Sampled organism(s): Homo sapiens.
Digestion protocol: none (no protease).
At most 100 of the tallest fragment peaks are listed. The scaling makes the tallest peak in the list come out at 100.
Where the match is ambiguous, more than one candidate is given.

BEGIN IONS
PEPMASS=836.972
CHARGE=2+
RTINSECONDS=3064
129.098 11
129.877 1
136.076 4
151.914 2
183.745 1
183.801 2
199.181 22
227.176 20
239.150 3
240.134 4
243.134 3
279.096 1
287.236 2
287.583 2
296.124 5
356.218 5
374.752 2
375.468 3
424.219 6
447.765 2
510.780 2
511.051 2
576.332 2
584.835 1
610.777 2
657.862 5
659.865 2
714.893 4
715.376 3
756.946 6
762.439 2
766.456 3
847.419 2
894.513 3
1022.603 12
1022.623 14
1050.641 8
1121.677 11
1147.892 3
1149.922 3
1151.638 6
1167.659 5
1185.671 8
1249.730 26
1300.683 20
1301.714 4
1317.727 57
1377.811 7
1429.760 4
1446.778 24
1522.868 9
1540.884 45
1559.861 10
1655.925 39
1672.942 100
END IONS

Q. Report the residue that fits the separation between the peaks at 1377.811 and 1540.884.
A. Delta = 163.073; match: tyrosine (Y) (residue mass 163.063).

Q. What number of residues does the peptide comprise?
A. Residue count: 14.

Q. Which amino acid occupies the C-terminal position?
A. N = asparagine.

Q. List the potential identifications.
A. {"IIEPSLRQLAQKYN": 0.99}

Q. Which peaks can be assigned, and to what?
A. 1672.942 = p | 1317.727 = y11 | 1540.884 = b13 | 1249.730 = b11 | 1446.778 = y12 | 199.181 = a2 | 1300.683 = y11-NH3 | 227.176 = b2 | 1121.677 = b10 | 1559.861 = y13 | 1522.868 = b13-H2O | 1050.641 = b9 | 1377.811 = b12 | 424.219 = y3 | 356.218 = b3 | 296.124 = y2 | 1429.760 = y12-NH3 | 136.076 = imm. Y | 714.893 = y12-H2O^2+ | 715.376 = y12-NH3^2+ | 243.134 = int. IE | 847.419 = y7-NH3 | 510.780 = y8^2+ | 762.439 = b13-NH3^2+ | 279.096 = y2-NH3

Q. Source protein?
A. Ubiquitin-ribosomal protein eL40 fusion protein (UBA52, P62987), residues 77 to 90.

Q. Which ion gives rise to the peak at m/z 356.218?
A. Ion b3 is the peak at m/z 356.218: the first 3 residues (IIE), charge 1+.